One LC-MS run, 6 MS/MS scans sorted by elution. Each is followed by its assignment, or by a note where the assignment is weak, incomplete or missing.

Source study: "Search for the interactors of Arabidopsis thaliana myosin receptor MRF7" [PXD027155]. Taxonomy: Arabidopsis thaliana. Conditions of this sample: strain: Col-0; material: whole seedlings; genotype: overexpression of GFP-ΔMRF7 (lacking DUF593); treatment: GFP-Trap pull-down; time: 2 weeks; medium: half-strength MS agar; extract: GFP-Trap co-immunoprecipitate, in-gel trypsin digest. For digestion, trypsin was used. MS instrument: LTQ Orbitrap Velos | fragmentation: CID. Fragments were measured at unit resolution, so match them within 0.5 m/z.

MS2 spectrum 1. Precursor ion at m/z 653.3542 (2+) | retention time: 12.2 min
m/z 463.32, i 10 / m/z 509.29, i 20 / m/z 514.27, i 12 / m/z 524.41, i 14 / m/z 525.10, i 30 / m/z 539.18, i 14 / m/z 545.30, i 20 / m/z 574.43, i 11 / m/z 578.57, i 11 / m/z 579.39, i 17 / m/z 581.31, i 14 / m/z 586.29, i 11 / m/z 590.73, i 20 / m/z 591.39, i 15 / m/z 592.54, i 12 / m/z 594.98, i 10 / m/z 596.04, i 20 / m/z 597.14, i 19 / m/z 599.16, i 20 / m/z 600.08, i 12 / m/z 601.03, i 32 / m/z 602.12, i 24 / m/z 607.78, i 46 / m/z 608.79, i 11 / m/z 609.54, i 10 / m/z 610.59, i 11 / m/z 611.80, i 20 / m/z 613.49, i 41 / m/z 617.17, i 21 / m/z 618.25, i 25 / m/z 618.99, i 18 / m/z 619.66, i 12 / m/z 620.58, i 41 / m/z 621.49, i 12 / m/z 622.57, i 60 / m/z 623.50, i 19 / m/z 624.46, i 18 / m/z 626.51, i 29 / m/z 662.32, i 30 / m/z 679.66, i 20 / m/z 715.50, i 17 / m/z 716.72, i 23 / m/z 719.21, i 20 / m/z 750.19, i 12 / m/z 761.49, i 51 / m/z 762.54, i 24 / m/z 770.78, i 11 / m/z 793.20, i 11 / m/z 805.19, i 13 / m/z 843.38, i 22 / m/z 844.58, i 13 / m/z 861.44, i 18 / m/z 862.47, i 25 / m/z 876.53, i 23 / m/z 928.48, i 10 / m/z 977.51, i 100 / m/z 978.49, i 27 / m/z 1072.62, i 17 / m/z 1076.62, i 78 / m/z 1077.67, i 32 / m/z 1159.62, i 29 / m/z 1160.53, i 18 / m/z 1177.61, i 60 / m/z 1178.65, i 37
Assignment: KTVTDVAQQTSK
ID confidence: 99%
Other contenders: none found
Formula: C54H96N16O21; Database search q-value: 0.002; Residues the ladder does not order: Q9-T10
Fragment ions: {"y4": 463.32, "y5": 591.39, "y6": 662.32, "y7": 761.49, "y8": 876.53, "y9": 977.51, "y10": 1076.62, "y11": 1177.61, "b5": 545.30, "b7": 715.50, "b8": 843.38, "b10": 1072.62, "b11": 1159.62, "y7 iso1": 762.54, "b8 iso1": 844.58, "y9 iso1": 978.49, "y10 iso1": 1077.67, "b11 iso1": 1160.53, "y11 iso1": 1178.65}

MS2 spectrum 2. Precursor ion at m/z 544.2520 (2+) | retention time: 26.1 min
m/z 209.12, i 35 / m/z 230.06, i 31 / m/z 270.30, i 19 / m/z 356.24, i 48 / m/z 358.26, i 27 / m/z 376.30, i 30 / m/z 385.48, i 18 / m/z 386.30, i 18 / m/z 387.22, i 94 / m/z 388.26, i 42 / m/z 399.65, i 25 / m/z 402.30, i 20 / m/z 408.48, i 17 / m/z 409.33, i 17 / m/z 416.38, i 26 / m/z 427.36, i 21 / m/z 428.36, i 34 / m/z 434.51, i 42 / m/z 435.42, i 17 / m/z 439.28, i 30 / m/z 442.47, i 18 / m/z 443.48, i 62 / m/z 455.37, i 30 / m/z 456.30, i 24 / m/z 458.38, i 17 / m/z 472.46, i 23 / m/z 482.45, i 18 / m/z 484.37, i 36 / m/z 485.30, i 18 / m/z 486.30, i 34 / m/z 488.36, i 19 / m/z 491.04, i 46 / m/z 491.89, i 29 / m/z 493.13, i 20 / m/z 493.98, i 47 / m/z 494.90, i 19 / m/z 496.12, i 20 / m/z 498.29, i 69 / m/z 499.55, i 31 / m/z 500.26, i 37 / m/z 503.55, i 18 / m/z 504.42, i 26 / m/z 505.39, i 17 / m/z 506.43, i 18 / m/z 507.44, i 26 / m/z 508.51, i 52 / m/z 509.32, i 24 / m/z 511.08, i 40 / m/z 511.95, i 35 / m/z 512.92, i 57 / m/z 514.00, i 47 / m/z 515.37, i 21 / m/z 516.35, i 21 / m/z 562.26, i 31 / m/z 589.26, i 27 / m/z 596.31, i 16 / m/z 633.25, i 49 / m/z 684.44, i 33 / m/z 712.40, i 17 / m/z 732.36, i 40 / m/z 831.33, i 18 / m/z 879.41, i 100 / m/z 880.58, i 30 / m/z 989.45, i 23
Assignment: AHFVAADYGH
ID confidence: 99%
Other contenders: none found
Formula: C50H66N14O14; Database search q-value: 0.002; Residues the ladder does not order: A1-H2, A6-D7, Y8-H10
Fragment ions: {"y3": 376.30, "y5": 562.26, "y6": 633.25, "y7": 732.36, "y8": 879.41, "b2": 209.12, "b3": 356.24, "b4": 455.37, "b7": 712.40, "y8 iso1": 880.58}

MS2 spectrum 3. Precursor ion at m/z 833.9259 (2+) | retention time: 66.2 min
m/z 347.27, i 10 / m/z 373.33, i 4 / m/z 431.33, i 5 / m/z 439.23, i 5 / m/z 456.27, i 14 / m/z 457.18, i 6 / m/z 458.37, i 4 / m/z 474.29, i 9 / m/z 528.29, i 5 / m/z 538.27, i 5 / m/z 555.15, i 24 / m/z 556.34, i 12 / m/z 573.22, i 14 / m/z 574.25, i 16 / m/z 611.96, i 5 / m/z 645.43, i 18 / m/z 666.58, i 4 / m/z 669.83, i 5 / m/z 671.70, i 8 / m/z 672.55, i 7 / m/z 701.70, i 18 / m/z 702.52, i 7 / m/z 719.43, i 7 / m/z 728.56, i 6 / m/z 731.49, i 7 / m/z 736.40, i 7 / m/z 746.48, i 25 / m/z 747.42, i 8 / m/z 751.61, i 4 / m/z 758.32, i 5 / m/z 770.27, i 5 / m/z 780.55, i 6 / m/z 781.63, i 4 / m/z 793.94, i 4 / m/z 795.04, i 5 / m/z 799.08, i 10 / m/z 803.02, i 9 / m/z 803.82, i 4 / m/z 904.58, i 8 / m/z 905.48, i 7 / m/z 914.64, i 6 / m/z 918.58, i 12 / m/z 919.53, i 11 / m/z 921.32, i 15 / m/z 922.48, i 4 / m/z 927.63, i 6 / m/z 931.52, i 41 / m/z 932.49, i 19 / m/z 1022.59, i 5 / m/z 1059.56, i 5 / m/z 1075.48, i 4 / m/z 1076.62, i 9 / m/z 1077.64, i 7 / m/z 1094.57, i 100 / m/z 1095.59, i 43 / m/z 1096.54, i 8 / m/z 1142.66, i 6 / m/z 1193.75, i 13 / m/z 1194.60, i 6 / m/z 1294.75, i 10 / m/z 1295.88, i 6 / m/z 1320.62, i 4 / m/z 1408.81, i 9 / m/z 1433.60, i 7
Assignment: [Carbamidomethyl]-SNNTVYNATAGGIISK
ID confidence: 65%
Other contenders: none found
Fragment ions: {"y3": 347.27, "y6": 574.25, "y7": 645.43, "y8": 746.48, "y10": 931.52, "y11": 1094.57, "y12": 1193.75, "y13": 1294.75, "y14": 1408.81, "b4": 474.29, "b5": 573.22, "b6": 736.40, "b8": 921.32, "b9": 1022.59, "b13": 1320.62, "b14": 1433.60, "y8-18": 728.56, "y11-18": 1076.62, "b4-18": 456.27, "b5-18": 555.15, "b6-17": 719.43, "b10-18": 1075.48, "b5-18 iso1": 556.34, "y8 iso1": 747.42, "b8 iso1": 922.48, "y10 iso1": 932.49, "y11 iso1": 1095.59, "y12 iso1": 1194.60, "y13 iso1": 1295.88}

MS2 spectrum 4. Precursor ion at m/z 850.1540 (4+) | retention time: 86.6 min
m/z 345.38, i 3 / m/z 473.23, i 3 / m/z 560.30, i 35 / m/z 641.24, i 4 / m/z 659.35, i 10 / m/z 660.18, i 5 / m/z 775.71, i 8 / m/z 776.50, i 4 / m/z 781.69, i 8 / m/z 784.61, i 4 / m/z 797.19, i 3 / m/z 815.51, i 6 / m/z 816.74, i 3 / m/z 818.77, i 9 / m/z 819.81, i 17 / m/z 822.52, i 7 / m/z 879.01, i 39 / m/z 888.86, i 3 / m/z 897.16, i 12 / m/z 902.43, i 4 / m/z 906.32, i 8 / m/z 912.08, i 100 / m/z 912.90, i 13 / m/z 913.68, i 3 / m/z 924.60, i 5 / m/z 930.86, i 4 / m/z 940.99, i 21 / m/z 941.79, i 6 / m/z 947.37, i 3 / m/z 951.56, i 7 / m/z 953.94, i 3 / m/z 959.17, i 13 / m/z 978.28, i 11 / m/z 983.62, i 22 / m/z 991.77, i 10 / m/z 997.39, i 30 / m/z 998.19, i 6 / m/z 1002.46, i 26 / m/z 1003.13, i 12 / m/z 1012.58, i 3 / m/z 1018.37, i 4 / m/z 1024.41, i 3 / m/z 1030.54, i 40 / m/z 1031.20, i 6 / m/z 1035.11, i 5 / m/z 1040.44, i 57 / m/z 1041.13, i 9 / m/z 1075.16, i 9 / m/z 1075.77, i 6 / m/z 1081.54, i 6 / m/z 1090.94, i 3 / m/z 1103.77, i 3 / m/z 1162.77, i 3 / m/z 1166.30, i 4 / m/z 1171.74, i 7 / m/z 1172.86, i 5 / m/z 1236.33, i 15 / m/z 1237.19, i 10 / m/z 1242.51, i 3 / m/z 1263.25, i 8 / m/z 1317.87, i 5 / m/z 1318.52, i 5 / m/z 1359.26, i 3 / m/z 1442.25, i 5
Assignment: unknown

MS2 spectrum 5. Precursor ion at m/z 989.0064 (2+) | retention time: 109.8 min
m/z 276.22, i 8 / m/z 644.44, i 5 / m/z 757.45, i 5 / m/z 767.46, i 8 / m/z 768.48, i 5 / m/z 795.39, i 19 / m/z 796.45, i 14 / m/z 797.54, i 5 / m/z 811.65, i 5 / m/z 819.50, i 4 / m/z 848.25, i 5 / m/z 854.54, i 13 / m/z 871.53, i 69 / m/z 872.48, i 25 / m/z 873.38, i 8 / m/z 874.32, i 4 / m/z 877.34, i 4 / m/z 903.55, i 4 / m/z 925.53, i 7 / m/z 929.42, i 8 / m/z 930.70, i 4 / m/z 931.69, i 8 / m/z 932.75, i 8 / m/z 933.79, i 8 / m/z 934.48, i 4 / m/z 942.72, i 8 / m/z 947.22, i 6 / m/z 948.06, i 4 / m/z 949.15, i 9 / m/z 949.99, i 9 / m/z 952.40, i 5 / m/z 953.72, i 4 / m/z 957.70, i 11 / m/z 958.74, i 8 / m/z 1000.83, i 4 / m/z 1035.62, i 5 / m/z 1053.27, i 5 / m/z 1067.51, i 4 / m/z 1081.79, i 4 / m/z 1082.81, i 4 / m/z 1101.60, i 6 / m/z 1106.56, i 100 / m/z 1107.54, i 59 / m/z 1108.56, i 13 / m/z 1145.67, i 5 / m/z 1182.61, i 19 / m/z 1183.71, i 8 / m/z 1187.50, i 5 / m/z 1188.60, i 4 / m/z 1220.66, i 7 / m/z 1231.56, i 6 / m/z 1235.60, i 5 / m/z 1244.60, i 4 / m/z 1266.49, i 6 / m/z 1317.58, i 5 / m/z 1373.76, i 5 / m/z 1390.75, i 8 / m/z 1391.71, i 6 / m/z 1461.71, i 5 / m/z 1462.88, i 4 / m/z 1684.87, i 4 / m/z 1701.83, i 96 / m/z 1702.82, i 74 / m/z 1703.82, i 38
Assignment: unassigned

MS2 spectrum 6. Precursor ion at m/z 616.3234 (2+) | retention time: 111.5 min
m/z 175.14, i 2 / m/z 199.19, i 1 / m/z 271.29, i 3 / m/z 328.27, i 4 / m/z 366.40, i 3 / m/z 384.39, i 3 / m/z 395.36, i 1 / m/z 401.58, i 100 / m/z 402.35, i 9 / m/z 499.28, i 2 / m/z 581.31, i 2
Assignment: unidentified